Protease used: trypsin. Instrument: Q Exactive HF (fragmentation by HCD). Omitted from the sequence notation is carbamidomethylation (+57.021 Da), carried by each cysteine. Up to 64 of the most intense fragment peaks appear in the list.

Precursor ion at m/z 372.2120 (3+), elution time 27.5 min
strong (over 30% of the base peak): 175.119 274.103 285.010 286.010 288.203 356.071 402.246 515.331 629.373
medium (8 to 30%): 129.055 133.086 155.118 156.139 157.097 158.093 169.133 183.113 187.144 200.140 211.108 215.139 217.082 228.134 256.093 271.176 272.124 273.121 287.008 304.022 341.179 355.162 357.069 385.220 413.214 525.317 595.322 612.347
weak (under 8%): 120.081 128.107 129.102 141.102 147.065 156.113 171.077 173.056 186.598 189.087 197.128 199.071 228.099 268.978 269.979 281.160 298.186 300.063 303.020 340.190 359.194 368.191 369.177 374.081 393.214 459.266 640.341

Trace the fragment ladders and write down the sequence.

Precursor (3+) at m/z 372.2120: neutral mass 1113.614 Da.

y series, C-terminal residue first, counted from water plus a proton (19.018):
y1 175.119: +156.101 = R
y2 288.203: +113.084 = L/I
y3 402.246: +114.043 = N
y4 515.331: +113.085 = L/I
y5 629.373: +114.042 = N
Between the last y ion and the whole peptide (MH+): 485.25 = residues not identified by this step

b-ion series, N-terminus onward, starting at 1.007 (a proton):
b 157.097: +156.090 = maybe R, or G + V; order not shown
b 272.124: +115.027 = D

Between the cleavages of b 272.124 and y 629.373, by the precursor mass: 214.13 = maybe L/I + T; order not shown

Together the steps give [156.090 Da]D[214.13 Da]NLNLR, with each open stretch written as its mass. Each L may be isoleucine.

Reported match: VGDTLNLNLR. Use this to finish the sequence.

156.090: VG, 156.090 by calculation
214.13: TL, 214.132 by calculation
The peptide's calculated mass is 1113.614 Da.

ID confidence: 0.99
Labelled peaks: {"a2": 129.102, "b2": 157.097, "y1-NH3": 158.093, "y1": 175.119, "internal GDT-H2O": 256.093, "y2-NH3": 271.176, "b3": 272.124, "internal GDT": 274.103, "y2": 288.203, "b4-H2O": 355.162, "y3-NH3": 385.220, "y3": 402.246, "y4": 515.331, "y5-NH3": 612.347, "y5": 629.373}